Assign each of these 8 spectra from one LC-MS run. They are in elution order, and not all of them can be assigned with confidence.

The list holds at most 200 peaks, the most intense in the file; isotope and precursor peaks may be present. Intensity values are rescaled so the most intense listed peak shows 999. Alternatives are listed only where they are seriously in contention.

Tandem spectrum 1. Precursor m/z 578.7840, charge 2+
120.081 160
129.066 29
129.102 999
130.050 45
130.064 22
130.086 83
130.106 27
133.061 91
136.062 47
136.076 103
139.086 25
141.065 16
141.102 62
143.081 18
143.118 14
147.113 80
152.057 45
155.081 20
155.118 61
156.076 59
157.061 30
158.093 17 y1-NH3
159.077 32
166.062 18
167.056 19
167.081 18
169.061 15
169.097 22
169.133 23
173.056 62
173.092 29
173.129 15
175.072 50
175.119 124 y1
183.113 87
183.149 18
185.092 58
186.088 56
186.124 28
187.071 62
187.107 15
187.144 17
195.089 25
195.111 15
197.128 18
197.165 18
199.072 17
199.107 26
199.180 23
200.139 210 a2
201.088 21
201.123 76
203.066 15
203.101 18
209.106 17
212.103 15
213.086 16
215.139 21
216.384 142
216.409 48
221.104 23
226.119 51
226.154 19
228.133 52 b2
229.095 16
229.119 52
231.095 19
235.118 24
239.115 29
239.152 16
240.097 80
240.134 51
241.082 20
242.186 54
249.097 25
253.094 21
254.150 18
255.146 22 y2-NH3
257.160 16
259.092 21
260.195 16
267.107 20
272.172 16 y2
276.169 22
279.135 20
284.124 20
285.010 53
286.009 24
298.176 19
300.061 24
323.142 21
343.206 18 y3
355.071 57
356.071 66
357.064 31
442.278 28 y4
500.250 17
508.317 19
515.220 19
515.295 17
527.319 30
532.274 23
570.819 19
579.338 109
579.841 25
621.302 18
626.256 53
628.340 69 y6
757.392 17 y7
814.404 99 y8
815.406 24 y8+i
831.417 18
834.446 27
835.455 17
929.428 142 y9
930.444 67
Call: NIDGEGEVAPR
How sure: 0.90
Mods: none; Calculated mass: 1155.5520 Da; Precursor error: +1.2 ppm; Cleavages seen: 8 of 10

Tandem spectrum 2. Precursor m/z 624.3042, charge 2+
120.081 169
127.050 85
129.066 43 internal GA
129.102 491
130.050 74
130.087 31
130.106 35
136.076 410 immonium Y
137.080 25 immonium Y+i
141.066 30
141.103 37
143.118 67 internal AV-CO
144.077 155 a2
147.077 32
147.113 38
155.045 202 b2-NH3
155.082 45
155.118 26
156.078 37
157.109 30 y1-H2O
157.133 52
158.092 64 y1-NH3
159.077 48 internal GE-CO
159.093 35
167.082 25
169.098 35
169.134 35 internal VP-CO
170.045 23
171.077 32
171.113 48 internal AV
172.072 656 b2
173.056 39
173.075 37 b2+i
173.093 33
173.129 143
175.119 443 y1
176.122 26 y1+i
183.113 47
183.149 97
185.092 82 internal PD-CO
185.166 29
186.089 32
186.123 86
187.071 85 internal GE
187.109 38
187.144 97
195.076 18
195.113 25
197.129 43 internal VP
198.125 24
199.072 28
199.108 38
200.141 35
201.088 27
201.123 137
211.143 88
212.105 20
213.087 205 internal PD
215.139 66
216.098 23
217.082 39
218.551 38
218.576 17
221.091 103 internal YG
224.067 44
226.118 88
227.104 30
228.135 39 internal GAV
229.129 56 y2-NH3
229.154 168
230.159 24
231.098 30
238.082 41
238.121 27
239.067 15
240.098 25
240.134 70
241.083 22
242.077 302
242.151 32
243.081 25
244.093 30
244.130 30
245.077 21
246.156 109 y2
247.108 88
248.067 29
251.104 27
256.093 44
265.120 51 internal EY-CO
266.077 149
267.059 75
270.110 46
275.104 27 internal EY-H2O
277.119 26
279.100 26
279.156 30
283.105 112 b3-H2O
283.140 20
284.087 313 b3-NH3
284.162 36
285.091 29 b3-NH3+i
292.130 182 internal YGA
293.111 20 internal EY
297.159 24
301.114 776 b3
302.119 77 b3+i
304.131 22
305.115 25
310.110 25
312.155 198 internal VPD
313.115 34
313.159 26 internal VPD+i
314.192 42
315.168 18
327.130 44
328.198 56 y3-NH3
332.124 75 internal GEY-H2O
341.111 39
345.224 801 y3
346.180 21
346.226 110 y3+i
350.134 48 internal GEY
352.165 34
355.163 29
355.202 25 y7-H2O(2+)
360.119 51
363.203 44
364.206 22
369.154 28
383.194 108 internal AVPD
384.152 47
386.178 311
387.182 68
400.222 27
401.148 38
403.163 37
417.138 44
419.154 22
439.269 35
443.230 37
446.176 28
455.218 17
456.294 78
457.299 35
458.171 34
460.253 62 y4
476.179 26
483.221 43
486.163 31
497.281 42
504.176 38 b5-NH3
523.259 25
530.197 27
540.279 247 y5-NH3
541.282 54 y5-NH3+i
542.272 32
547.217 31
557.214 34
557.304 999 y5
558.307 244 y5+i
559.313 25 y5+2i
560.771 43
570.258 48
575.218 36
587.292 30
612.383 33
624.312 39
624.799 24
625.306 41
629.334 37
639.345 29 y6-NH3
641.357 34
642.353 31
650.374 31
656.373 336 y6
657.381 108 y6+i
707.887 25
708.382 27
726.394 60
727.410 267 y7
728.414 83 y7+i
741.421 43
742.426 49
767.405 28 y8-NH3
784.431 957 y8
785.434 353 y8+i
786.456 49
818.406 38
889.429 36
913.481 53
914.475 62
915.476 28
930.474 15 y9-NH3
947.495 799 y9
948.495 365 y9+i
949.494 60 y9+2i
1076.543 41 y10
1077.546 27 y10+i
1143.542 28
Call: NGEYGAVPDVAR
How sure: 0.99
Mods: none; Calculated mass: 1246.5942 Da; Precursor error: -0.3 ppm; Cleavages seen: 10 of 11

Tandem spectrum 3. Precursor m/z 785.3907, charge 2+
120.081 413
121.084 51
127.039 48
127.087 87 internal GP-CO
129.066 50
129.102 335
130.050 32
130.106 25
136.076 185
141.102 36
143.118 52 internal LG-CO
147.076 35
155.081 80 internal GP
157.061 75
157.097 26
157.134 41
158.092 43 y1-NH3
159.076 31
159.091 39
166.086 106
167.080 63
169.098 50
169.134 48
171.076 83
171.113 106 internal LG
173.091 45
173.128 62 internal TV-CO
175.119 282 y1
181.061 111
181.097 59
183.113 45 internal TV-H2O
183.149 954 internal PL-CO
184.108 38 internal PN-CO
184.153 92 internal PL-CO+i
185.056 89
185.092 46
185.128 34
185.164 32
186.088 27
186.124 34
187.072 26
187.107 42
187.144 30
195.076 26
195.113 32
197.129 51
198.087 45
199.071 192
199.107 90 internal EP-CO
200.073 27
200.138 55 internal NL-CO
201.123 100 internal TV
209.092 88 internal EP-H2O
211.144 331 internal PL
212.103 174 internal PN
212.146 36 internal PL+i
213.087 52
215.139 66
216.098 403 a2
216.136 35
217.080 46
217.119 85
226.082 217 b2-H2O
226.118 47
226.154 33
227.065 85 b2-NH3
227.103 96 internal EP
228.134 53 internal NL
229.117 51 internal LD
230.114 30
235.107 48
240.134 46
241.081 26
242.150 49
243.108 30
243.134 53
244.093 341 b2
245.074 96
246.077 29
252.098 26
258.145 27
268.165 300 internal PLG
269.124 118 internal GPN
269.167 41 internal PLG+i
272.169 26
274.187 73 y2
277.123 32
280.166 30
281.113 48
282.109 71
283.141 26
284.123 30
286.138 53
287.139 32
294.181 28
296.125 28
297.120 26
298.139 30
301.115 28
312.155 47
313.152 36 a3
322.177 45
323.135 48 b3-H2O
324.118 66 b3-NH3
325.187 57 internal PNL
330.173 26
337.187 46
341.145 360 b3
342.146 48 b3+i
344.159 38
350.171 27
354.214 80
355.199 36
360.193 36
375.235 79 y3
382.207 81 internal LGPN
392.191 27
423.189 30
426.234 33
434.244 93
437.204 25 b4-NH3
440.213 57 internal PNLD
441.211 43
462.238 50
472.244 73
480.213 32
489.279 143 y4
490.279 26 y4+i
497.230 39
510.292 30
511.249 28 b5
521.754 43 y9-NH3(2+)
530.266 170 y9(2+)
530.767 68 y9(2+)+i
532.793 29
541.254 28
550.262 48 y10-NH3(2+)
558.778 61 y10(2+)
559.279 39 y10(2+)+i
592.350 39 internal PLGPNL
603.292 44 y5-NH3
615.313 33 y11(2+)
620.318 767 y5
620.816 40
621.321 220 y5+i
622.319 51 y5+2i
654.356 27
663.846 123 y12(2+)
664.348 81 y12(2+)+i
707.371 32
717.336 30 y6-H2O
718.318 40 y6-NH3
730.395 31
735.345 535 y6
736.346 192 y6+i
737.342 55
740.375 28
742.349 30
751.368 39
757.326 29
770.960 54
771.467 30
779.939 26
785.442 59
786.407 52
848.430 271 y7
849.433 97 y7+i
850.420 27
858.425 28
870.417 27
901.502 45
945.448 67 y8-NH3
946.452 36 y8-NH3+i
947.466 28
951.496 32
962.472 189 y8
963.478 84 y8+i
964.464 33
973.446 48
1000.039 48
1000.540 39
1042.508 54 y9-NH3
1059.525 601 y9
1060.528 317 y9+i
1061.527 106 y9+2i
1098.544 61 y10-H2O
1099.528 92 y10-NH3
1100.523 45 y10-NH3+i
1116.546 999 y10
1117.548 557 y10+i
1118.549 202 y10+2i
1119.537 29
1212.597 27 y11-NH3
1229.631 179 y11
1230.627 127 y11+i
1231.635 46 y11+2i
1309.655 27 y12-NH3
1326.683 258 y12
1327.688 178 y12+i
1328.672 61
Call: NEPLGPNLDMNTVR
How sure: 0.99
Mods: none; Calculated mass: 1568.7617 Da; Precursor error: +3.3 ppm; Cleavages seen: 12 of 13; From protein: glucan 1,3-beta-glucosidase (AA0117_g8898, A0A177DD91)

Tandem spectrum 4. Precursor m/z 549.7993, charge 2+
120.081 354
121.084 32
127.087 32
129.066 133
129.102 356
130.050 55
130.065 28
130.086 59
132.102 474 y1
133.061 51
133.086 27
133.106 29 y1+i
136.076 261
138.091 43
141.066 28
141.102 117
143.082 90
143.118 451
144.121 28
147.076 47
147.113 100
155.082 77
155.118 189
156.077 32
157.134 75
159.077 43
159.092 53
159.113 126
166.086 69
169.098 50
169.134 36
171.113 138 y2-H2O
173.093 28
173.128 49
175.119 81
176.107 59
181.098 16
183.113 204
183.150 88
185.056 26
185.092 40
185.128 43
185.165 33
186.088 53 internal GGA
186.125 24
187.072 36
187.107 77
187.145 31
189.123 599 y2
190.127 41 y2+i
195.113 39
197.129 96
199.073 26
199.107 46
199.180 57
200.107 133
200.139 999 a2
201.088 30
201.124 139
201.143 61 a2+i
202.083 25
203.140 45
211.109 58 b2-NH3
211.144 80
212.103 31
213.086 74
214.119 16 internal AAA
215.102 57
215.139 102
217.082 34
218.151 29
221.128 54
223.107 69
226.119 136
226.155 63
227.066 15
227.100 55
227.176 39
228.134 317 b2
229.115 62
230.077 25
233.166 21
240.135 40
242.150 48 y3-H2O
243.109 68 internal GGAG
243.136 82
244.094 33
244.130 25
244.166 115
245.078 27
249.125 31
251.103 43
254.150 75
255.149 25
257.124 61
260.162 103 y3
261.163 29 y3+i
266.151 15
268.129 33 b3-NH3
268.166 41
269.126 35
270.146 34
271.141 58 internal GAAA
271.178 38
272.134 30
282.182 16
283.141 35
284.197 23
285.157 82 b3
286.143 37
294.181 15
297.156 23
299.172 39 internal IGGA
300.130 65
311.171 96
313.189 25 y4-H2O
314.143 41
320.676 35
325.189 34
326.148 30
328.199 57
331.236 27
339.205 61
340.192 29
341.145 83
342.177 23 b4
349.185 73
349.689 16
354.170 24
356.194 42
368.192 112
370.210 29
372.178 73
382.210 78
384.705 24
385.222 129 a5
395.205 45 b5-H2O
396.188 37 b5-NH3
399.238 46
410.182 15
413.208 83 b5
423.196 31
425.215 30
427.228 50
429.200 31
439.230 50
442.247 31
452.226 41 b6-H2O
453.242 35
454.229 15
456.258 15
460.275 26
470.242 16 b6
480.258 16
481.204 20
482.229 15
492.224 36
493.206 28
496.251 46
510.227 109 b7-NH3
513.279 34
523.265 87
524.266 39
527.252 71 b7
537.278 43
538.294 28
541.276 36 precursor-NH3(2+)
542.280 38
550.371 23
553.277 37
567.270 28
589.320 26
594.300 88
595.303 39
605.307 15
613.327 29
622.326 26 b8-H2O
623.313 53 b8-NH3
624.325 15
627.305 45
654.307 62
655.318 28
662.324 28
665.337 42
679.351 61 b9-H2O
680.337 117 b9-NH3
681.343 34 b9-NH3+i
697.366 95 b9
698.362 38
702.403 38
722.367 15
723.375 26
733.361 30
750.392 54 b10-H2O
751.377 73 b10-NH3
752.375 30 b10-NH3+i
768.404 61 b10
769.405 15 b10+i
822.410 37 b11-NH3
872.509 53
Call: NIGGAGGIGAAAGL
How sure: 0.99
Mods: none; Calculated mass: 1097.5829 Da; Precursor error: +1.0 ppm; Cleavages seen: 11 of 13; From protein: Allergen (AA0117_g257, A0A177DTM5)

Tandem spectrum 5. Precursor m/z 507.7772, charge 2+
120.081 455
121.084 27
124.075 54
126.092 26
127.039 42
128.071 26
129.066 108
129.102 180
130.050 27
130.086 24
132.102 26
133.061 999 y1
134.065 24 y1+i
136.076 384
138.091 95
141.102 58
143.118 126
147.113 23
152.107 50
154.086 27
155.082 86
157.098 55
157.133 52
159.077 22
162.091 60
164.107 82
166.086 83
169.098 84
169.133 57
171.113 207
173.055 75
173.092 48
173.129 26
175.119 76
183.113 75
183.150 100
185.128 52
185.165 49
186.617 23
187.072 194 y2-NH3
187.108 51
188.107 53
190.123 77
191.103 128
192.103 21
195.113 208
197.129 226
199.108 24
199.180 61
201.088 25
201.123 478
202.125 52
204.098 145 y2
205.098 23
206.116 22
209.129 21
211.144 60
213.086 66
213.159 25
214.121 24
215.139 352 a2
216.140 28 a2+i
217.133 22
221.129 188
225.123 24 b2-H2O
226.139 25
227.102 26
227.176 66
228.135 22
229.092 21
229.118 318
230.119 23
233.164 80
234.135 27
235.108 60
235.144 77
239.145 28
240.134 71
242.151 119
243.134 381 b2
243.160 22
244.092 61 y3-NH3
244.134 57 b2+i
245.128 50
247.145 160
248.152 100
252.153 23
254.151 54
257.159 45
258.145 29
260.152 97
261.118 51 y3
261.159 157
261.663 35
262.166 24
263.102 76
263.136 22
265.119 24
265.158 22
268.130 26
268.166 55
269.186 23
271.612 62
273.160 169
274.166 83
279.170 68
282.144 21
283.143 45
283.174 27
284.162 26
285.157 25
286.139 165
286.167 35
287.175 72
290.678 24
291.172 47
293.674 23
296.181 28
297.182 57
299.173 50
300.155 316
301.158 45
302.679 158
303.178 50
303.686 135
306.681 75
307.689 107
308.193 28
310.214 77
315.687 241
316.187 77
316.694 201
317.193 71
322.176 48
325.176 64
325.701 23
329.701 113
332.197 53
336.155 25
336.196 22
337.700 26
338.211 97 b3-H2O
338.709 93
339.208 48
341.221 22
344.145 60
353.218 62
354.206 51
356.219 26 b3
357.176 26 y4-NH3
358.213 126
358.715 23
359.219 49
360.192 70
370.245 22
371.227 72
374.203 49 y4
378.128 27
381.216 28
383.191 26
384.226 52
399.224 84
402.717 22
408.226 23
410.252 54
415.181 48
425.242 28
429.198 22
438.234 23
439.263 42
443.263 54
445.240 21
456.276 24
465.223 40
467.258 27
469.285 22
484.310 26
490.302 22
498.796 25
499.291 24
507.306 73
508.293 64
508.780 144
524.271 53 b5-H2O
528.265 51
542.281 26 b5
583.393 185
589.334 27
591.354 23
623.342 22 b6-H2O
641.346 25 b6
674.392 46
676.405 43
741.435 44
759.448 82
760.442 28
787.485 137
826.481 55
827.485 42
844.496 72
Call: EILEGVLGAN
How sure: 0.99
Mods: none; Calculated mass: 1013.5393 Da; Precursor error: +0.5 ppm; Cleavages seen: 7 of 9

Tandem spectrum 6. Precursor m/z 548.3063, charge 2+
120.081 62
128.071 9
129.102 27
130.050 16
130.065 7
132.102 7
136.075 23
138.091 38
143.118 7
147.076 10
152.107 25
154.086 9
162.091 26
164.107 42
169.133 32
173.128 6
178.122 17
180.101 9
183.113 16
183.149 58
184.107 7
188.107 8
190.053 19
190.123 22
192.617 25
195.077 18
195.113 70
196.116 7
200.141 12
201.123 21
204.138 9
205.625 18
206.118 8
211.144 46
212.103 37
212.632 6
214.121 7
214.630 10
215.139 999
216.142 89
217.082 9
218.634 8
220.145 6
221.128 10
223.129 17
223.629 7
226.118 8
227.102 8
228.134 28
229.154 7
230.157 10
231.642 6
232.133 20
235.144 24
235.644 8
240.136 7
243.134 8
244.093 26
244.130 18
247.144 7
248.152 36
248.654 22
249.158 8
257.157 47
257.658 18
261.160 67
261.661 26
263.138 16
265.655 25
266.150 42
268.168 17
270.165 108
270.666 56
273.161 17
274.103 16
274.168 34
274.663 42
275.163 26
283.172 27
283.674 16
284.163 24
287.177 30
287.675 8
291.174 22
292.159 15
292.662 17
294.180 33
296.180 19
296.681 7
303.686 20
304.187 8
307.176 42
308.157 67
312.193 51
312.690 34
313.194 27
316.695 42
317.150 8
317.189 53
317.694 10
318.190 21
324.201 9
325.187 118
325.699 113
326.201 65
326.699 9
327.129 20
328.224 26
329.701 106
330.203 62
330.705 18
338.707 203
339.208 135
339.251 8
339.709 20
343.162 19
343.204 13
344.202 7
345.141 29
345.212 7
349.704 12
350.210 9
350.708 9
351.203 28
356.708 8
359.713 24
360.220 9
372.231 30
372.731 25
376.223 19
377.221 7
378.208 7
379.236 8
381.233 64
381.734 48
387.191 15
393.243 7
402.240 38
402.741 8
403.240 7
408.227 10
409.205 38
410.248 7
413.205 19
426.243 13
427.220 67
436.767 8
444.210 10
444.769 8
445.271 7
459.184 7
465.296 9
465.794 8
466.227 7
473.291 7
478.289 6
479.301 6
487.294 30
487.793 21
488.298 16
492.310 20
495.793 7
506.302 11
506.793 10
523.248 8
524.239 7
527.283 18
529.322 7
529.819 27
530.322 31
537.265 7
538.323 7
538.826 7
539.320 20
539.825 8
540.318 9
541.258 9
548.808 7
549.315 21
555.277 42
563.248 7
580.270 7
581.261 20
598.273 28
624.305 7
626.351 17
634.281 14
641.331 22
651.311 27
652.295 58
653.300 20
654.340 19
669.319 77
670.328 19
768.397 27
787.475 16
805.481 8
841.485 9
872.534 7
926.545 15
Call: no confident match

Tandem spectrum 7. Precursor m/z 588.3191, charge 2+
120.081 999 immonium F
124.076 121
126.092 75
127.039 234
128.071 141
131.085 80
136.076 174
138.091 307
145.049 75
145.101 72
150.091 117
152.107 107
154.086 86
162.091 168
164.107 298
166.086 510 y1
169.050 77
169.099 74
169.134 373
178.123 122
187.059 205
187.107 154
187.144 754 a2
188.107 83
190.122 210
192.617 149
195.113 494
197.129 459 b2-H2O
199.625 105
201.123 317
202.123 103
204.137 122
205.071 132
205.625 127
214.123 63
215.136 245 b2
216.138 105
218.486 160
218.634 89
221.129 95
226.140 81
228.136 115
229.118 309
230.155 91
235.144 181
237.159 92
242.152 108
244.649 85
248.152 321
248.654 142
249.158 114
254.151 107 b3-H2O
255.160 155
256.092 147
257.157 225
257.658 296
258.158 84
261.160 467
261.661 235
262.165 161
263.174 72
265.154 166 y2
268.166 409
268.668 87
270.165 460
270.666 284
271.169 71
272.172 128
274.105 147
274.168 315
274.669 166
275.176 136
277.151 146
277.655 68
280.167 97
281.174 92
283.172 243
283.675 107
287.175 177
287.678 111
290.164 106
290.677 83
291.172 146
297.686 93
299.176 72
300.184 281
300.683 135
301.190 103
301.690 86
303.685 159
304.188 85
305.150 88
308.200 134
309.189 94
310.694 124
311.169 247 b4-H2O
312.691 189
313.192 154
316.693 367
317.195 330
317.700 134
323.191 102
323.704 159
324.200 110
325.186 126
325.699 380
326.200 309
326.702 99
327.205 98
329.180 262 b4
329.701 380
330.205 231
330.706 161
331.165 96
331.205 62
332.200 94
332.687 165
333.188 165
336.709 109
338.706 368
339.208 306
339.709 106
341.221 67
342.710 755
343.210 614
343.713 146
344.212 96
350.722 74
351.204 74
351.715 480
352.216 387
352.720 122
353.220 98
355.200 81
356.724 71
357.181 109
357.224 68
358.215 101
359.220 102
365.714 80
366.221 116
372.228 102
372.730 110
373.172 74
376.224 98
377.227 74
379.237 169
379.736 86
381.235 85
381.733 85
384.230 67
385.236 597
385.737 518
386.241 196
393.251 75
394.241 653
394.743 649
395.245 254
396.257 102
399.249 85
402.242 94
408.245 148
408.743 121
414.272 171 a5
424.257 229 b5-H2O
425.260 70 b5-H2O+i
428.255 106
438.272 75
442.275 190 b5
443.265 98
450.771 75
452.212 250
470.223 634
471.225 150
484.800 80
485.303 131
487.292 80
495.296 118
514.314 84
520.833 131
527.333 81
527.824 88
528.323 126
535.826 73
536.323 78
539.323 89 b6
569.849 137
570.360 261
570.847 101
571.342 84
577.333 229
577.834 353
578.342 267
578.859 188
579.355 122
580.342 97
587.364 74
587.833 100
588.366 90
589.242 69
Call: TIGGIPVASDVF
How sure: 0.65

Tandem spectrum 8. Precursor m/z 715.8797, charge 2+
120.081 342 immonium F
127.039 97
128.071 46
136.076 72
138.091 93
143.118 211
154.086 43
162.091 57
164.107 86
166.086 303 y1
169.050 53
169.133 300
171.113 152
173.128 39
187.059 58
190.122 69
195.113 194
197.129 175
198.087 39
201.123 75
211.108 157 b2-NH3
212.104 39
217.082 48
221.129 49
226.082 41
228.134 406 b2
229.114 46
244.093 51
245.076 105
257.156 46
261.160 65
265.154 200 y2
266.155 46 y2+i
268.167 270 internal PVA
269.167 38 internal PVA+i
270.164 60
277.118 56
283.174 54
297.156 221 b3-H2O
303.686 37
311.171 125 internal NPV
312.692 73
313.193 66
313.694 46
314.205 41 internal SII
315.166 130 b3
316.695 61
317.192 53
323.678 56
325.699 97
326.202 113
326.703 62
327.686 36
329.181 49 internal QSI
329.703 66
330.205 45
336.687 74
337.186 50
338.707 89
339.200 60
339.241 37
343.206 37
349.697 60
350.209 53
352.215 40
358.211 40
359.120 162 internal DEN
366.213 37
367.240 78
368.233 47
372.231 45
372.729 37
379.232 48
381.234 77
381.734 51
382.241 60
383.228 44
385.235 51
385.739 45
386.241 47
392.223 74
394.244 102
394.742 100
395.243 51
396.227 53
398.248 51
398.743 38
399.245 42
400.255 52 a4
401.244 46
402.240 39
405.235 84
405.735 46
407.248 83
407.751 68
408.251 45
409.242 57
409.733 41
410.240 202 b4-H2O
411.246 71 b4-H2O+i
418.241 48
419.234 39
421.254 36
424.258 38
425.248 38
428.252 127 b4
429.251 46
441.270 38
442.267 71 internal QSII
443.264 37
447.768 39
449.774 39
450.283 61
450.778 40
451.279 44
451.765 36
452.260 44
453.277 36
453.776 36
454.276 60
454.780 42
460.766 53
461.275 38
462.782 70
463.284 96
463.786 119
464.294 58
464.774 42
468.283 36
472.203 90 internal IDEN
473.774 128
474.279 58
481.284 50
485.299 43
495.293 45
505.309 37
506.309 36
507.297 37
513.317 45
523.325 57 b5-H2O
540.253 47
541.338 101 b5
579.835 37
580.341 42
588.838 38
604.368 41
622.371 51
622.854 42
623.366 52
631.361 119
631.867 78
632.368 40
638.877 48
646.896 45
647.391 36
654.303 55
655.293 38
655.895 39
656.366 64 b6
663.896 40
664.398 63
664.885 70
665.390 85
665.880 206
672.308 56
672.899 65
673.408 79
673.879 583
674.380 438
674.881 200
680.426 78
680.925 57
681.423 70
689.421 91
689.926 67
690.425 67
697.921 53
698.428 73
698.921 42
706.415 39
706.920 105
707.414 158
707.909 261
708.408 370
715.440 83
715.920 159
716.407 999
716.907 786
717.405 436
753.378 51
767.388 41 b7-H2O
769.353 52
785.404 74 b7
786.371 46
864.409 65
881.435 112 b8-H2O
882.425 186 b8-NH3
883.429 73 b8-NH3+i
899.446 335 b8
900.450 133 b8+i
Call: VQSIIDENPVAVF
How sure: 0.99
Mods: none; Calculated mass: 1429.7453 Da; Precursor error: -0.3 ppm; Cleavages seen: 9 of 12; From protein: Glutaredoxin (AA0117_g3770, A0A177DUF5)

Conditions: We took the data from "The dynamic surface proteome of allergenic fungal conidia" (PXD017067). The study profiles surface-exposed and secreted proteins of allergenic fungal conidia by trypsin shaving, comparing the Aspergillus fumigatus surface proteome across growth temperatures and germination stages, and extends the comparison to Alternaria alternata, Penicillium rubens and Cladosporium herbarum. The sample: organism: Alternaria alternata; material: resting conidia. Protein digestion was performed with trypsin. Mass spectrometer: Q Exactive.